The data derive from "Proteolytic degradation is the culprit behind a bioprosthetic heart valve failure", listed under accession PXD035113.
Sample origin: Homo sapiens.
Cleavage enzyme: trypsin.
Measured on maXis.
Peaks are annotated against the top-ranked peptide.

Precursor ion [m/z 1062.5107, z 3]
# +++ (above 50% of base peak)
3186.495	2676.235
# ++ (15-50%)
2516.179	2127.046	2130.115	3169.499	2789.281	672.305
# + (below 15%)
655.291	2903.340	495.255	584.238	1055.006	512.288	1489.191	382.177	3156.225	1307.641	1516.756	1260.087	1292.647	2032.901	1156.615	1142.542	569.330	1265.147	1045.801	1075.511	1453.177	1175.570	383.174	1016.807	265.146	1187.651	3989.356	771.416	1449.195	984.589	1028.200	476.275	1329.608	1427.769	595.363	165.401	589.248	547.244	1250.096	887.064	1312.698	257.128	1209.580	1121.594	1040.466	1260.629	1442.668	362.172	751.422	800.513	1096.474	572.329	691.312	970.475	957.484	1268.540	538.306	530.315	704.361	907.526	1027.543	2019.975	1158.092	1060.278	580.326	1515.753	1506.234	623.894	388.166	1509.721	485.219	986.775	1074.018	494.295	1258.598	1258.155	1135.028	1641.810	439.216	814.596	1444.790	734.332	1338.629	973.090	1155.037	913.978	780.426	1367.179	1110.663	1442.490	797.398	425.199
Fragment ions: 691.312 [y5], 485.219 [y7^2 +MF], 1268.540 [y10 +GNQ], 1074.018 [y19^2], 1142.542 [y20^2 +H], 771.416 [b6], 1367.179 [b24^2], 1506.234 [b26^2 +YD], 1442.668 [y25-18^2]
Leading candidate: (+57.02)-LLEMNLMHAPQVADAILGNQMFTHYDR, 20%; or LLEM(+57.02)NLMHAPQVADAILGNQMFTHYDR, 10%; or another sequence or form, 70%
Same sequence; the site is what is uncertain.
Observed mass: 3184.510 Da